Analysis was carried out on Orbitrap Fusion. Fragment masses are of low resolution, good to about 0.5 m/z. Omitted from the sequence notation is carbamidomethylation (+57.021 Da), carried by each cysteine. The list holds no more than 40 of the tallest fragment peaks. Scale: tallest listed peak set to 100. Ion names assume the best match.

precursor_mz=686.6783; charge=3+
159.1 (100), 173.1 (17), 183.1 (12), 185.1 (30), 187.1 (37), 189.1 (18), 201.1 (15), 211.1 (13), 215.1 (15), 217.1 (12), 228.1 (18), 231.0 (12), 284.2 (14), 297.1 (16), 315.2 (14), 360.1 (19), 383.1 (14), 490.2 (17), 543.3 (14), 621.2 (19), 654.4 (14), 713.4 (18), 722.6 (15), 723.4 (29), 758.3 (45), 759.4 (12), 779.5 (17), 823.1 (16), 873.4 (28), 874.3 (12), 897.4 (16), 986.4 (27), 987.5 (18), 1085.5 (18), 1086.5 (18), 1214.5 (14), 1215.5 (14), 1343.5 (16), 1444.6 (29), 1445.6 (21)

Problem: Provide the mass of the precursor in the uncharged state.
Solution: Multiplying (m/z − 1.00728) by 3 gives a neutral mass of 2057.013 Da.

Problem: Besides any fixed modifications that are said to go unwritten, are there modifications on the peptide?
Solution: Yes, it has a heavy SILAC label on R18.

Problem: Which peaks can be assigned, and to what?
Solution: 159.1: a2; 185.1: y1; 187.1: b2; 217.1: y3^2; 490.2: y4; 543.3: y9^2; 621.2: y5; 722.6: y12^2; 758.3: y6; 759.4: y6 isotope; 779.5: y13^2; 823.1: y14^2; 873.4: y7; 874.3: y7 isotope; 986.4: y8; 987.5: y8 isotope; 1085.5: y9; 1214.5: y10; 1215.5: y10 isotope; 1343.5: y11; 1444.6: y12; 1445.6: y12 isotope

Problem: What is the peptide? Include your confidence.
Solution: SVLNSITEEVLDHMGTFR[Label:13C(6)15N(4)], very high

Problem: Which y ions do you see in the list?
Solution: y1, y3, y4, y5, y6, y7, y8, y9, y10, y11, y12, y13 and y14.

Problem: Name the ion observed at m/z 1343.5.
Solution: The ion at m/z 1343.5 is y11, corresponding to the last 11 residues (EEVLDHMGTFR), charge 1+.

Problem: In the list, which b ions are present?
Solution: b2.

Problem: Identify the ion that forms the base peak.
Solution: The peak at m/z 159.1 is the ion a2, which here means the first 2 residues (SV), charge 1+, minus CO.